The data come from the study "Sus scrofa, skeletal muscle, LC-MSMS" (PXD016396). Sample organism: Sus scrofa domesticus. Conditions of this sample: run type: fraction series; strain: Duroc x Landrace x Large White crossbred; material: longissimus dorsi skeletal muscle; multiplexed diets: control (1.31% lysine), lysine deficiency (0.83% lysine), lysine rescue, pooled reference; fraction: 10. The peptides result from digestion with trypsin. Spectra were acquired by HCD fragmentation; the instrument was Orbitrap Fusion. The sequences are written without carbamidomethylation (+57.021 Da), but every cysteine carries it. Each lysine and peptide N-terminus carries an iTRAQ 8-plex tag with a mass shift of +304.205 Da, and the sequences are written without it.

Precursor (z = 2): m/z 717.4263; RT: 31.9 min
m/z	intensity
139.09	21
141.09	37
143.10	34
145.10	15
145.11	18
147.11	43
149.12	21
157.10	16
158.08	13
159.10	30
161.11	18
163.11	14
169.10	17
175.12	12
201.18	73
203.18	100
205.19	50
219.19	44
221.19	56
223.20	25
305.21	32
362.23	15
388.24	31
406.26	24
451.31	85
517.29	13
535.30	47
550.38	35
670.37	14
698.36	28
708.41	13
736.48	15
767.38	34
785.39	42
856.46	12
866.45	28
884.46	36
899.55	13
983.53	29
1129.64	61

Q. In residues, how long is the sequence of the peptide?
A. It contains 7 residues.

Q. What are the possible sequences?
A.
#1 TEYSVVK | very strong, 99%

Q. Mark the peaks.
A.
- 451.31: y1
- 550.38: y2
- 736.48: y4
- 899.55: y5
- 406.26: b1
- 535.30: b2
- 698.36: b3
- 785.39: b4
- 884.46: b5
- 983.53: b6
- 517.29: b2-H2O
- 767.38: b4-H2O
- 866.45: b5-H2O
- 670.37: a3
- 856.46: a5
- 708.41: prec-H2O^2+

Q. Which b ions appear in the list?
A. b1, b2, b3, b4, b5 and b6.